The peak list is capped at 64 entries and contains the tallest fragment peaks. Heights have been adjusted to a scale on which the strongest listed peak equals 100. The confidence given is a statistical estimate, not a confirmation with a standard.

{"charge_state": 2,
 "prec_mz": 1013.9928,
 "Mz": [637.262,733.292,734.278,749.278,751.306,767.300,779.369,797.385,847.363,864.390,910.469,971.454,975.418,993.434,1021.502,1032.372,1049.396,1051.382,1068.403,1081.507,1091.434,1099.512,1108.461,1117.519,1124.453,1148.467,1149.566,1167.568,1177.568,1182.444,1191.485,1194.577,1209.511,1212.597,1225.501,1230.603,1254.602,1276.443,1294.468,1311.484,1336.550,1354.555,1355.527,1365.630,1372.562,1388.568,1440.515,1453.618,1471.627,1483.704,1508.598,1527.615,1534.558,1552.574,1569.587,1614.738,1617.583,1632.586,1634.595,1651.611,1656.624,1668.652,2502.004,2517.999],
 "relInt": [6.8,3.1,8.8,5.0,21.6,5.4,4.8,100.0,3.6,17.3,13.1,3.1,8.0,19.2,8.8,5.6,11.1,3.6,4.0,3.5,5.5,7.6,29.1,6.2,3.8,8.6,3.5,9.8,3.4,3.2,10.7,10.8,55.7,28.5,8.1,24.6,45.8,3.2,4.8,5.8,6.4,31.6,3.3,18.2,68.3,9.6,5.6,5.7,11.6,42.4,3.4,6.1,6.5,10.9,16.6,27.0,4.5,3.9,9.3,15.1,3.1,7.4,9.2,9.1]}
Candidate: IEGIMTQSEQIPFENYK (0.90)
Molecular formula: C90H139N21O30S
Calculated mass: 2025.9717 Da
Share of listed intensity explained: 40%
Protein match: Transcription termination/antitermination protein NusA (nusA, Q18BH2)
Protein's organism: Clostridioides difficile
Observed mass: 2025.971 Da
Residues the ladder does not order: I1-I4, T6-Q7, E9-Q10, P12-K17
Peak annotations:
779.369 y6-18
797.385 y6
910.469 y7
971.454 b9-18
1021.502 y8-17
1099.512 b10-18
1117.519 b10
1149.566 y9-18
1167.568 y9
1212.597 b11-18
1230.603 b11
1254.602 y10
1365.630 y11-17
1483.704 y12
1614.738 y13

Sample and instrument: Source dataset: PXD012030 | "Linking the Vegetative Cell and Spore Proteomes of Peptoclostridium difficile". Taxon: Clostridioides difficile 630. Proteins were subjected to digestion with trypsin.